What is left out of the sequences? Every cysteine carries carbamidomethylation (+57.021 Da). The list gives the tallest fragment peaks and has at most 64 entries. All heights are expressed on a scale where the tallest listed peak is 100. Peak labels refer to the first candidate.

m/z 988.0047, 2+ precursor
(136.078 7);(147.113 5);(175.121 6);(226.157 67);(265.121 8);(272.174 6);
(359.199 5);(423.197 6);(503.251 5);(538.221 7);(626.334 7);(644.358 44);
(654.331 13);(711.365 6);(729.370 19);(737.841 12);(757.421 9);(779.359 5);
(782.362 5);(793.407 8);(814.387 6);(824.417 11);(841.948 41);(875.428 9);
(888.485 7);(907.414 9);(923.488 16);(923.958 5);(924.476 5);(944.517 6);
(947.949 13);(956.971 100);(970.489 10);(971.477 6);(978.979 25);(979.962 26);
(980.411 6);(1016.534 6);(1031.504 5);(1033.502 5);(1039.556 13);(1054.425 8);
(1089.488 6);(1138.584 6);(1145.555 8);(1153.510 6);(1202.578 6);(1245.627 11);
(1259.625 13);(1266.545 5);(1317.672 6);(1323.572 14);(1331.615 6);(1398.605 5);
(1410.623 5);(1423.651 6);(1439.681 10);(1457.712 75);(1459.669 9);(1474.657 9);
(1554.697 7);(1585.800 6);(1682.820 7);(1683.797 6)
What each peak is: 175.121 = y1 +R, 272.174 = y2 +P, 644.358 = y5 +PFQ, 757.421 = y6 +I, 888.485 = y7 +M, 1016.534 = y8 +Q, 1245.627 = y10 +TQ, 1457.712 = y12 +PD, 729.370 = y12++, 1585.800 = y13 +K, 793.407 = y13++, 841.948 = y14++ +P, 923.488 = y15++ +Y, 1331.615 = b11, 1439.681 = y12-H2O, 779.359 = b13-H2O++, 265.121 = a2, 978.979 = prec-H2O++, 136.078 = Y immonium
Peptide call: EYPKPDTQQMIPFQPR
Assignment confidence: very strong, 99%
Precursor mass error: +14.1 ppm; Backbone bonds with an ion: 11 of 15; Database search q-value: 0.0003; Species: Homo sapiens; Residues the ladder does not order: P5-D6, T7-Q8, P12-Q14

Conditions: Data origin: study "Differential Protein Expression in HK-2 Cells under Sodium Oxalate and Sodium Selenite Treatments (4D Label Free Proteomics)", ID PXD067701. The specimen is from Homo sapiens. Sample details: strain: HK-2; material: cells. Digestion was done with trypsin. Instrument = Q Exactive; fragmentation = HCD.